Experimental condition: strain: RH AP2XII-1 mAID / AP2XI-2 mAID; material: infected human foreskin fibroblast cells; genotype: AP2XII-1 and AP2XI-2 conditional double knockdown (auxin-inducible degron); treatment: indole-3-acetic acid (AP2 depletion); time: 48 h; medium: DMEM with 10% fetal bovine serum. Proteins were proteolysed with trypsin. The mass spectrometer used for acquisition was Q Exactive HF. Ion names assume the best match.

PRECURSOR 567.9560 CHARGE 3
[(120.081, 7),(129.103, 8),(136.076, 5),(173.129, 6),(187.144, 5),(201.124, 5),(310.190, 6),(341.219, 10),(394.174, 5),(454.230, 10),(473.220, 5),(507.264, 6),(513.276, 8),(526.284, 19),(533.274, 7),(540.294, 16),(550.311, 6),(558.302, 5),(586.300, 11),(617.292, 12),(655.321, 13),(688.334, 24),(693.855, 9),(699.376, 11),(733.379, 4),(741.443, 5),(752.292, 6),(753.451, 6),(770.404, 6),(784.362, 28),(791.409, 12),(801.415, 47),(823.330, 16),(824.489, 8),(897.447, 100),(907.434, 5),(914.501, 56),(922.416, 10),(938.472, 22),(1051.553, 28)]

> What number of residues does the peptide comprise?
Residues: 15.

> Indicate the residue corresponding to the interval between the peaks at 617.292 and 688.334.
The gap amounts to 71.042; the matching residue is alanine (A) at residue mass 71.037.

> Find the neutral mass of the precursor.
1700.846 Da, which is the difference m/z − 1.00728 multiplied by 3.

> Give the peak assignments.
914.501 y8
801.415 y7
1051.553 y9
688.334 y6
526.284 y9^2
617.292 y5
454.230 y4
693.855 y12^2
129.103 y1-H2O
120.081 Imm-F
136.076 Imm-Y

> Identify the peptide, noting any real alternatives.
SDLSTFHLLAYSGYK, 0.99